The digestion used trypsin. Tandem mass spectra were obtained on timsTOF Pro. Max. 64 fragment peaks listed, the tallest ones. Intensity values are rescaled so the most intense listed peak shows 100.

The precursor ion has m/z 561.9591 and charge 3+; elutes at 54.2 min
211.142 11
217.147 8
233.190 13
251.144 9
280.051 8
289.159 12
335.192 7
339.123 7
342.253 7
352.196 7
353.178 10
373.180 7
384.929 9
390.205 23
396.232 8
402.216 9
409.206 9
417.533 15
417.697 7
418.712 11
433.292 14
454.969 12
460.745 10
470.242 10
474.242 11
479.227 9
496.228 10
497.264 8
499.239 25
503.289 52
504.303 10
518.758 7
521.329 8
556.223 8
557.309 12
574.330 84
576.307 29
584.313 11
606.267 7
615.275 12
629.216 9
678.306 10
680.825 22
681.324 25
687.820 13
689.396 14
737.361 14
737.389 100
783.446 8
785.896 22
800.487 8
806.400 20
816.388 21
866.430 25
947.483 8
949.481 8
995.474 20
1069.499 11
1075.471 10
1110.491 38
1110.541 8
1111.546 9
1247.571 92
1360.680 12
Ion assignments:
ion	m/z
b2	211.14
y3-NH3	373.18
y3	390.21
b8²⁺	474.24
y4	503.29
y5-NH3	557.31
y5	574.33
internal PILHD	576.31
y10-H2O²⁺	615.28
y11²⁺	680.83
y11²⁺+i	681.32
b6	689.40
y12²⁺	737.36
y6	737.39
y13²⁺	785.90
y7	866.43
b8	947.48
y8	995.47
y9	1110.49
b9	1110.54
b9+i	1111.55
y10	1247.57
Shortlist: {"LPILHDEEYALQSR": 0.99}
PTMs: none; Theoretical neutral mass: 1682.8628 Da; Matched intensity: 59%; Cleavages seen: 11 of 13; Measured neutral mass: 1682.855 Da; Order taken from the database: Q12-R14